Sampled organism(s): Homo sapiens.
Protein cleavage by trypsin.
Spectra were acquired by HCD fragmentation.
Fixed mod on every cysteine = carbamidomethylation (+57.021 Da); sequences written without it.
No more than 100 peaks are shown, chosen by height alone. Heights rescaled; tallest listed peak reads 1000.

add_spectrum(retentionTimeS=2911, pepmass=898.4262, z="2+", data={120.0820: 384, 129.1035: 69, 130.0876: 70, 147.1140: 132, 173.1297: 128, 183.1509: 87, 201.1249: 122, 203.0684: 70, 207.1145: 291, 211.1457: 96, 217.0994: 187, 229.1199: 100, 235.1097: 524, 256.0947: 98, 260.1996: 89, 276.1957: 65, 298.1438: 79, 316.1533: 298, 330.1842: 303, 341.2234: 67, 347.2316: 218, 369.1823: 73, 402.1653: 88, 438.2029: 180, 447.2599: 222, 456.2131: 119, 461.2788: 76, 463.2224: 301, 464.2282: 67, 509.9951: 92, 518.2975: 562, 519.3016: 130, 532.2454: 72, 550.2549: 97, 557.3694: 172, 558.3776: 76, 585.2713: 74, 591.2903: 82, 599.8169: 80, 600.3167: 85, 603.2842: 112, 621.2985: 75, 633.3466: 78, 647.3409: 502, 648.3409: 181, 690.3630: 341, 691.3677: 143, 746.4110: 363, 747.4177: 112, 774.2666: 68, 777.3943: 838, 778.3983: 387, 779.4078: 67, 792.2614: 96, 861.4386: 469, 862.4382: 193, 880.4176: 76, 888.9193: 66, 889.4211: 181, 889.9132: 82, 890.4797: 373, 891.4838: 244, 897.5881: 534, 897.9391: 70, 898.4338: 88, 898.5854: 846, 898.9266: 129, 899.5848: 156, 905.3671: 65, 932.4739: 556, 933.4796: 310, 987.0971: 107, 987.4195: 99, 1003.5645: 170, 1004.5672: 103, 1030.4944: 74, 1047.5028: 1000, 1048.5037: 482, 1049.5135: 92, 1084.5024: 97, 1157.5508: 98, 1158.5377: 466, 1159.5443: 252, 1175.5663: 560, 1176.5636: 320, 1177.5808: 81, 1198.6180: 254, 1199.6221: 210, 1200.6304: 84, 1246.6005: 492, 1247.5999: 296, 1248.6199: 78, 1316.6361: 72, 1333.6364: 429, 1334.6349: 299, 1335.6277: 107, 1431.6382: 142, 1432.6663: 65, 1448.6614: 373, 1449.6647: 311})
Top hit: FSLDSAQDADVEGNSLK 99%
PTMs: none
Elemental formula: C75H118N20O31
Mass error: +5.9 ppm
Bonds covered: 15 of 16
Protein's organism: Homo sapiens
Precursor neutral mass: 1794.838 Da
Peak labels: 120.0820: imm. F, 129.1035: y1-H2O, 130.0876: y1-NH3, 147.1140: y1, 173.1297: internal SL-CO, 201.1249: internal SL, 203.0684: internal DS, 207.1145: a2, 217.0994: b2-H2O, 229.1199: internal LD, 235.1097: b2, 260.1996: y2, 298.1438: internal SLD-H2O, 316.1533: internal SLD, 330.1842: b3-H2O, 347.2316: y3, 402.1653: internal DSAQ, 461.2788: y4, 463.2224: b4, 464.2282: b4 isotope, 518.2975: y5, 519.3016: y5 isotope, 532.2454: b5-H2O, 550.2549: b5, 603.2842: b6-H2O, 621.2985: b6, 647.3409: y6, 648.3409: y6 isotope, 746.4110: y7, 747.4177: y7 isotope, 861.4386: y8, 862.4382: y8 isotope, 889.4211: prec-H2O++, 898.4338: prec++, 932.4739: y9, 933.4796: y9 isotope, 1047.5028: y10, 1048.5037: y10 isotope, 1049.5135: y10 2nd isotope, 1157.5508: y11-H2O, 1158.5377: y11-NH3, 1159.5443: y11-NH3 isotope, 1175.5663: y11, 1176.5636: y11 isotope, 1246.6005: y12, 1247.5999: y12 isotope, 1333.6364: y13, 1334.6349: y13 isotope, 1335.6277: y13 2nd isotope, 1431.6382: y14-NH3, 1448.6614: y14, 1449.6647: y14 isotope